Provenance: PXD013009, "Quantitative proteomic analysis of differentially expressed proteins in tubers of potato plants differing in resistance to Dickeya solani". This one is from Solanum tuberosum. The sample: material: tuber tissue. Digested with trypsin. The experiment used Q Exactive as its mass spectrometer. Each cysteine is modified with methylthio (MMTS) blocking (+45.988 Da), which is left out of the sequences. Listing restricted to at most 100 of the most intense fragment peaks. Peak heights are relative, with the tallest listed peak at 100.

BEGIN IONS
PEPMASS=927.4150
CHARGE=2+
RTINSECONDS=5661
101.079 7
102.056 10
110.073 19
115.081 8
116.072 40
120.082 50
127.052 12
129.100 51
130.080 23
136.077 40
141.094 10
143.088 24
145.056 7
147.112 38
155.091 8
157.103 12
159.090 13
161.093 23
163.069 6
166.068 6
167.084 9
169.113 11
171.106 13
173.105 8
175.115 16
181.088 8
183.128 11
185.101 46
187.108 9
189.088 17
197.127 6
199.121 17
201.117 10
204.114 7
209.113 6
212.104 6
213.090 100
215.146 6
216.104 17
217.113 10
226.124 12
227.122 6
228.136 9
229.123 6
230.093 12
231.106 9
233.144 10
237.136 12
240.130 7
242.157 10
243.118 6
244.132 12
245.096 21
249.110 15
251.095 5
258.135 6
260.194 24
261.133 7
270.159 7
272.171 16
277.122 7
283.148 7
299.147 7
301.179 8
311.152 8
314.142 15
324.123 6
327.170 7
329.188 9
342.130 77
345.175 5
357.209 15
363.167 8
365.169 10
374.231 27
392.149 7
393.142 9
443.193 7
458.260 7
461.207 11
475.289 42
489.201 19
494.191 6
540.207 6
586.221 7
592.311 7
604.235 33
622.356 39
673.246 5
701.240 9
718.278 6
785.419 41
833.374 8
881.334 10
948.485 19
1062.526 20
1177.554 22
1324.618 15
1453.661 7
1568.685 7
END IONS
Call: STPDEFDNYYFTNLK
Chance of being right: 99%
Formula: C85H116N18O29 | Theoretical neutral mass: 1852.8156 Da | Precursor error: -0.1 ppm | Backbone bonds with an ion: 12 of 14 | Measured neutral mass: 1852.815 Da | Stretches of unproven order: S1-T2, T12-N13
Labelled peaks: internal PDE = 342.130, Imm-F = 120.082, y4 = 475.289, y6 = 785.419, Imm-Y = 136.077, y5 = 622.356, y1 = 147.112, y2 = 260.194, a2 = 161.093, y9 = 1177.554, y8 = 1062.526, internal PDEF = 489.201, y7 = 948.485, b2 = 189.088, y10 = 1324.618, y3-NH3 = 357.209, Imm-E = 102.056, internal DNY = 393.142, y13^2 = 833.374, internal FTN = 363.167, y11 = 1453.661, y12 = 1568.685, y4-NH3 = 458.260, internal FDNY = 540.207